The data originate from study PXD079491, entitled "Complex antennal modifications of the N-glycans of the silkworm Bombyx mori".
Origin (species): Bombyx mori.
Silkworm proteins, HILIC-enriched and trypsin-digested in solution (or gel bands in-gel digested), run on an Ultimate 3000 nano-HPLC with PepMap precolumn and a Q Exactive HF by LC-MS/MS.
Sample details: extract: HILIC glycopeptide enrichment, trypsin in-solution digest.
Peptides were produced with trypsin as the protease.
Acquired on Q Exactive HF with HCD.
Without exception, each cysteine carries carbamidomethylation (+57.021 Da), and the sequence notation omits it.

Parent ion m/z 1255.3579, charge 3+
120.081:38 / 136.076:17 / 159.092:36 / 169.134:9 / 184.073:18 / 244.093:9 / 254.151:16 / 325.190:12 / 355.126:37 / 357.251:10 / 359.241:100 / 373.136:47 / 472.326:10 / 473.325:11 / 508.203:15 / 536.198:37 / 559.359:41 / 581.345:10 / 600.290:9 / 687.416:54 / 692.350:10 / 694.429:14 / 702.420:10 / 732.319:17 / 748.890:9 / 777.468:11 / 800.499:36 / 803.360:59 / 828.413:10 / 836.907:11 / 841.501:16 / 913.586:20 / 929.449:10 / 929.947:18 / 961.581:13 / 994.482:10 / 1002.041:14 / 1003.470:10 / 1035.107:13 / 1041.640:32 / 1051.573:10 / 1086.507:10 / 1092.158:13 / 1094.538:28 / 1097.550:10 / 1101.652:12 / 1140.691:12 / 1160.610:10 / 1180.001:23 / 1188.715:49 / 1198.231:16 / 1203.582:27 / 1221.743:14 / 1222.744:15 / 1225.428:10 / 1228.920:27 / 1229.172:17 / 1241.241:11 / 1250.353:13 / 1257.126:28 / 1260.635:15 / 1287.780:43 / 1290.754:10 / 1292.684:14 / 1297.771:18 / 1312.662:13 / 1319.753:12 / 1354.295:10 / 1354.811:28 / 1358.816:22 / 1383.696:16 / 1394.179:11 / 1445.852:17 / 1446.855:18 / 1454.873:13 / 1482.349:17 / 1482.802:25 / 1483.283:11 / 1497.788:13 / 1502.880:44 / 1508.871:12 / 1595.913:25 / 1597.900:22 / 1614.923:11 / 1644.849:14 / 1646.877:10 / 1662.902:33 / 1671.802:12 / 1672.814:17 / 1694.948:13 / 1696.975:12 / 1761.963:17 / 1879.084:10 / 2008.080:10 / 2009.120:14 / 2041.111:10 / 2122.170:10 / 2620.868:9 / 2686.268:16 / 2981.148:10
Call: EDQYPVAPWLLALFIFVVCGSAVFQIIQSIRLA 99%
Chemical formula: C180H275N41O45S | Calculated monoisotopic mass: 3763.0211 Da | Mass error: +8.2 ppm | Explained intensity: 49% | Cleavages seen: 21 of 32 | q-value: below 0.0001 | Protein: Ribosome-associated membrane protein 4 (692773, Q4PJ12) | Location: 32-64 | Species: Bombyx mori | Precursor neutral mass: 3763.052 Da
Marked peaks:
359.241 y3+
803.360 b7+
687.416 y6+
1188.715 y10+
373.136 b3+
1502.880 y14+
1287.780 y11+
559.359 y5+
120.081 imm(F)
536.198 b4+
355.126 b3-H2O+
800.499 y7+
159.092 imm(W)
1662.902 y15+
1041.640 y9+
1358.816 y12+
913.586 y8+
1446.855 y13+ 13C
1445.852 y13+
136.076 imm(Y)
1761.963 y16+
732.319 b6+
1383.696 b12+
508.203 a4+
694.429 internal PWLLAL
1312.662 b11+
1614.923 y29++
472.326 y4+
581.345 internal PWLLA
2008.080 y18+
244.093 internal DQ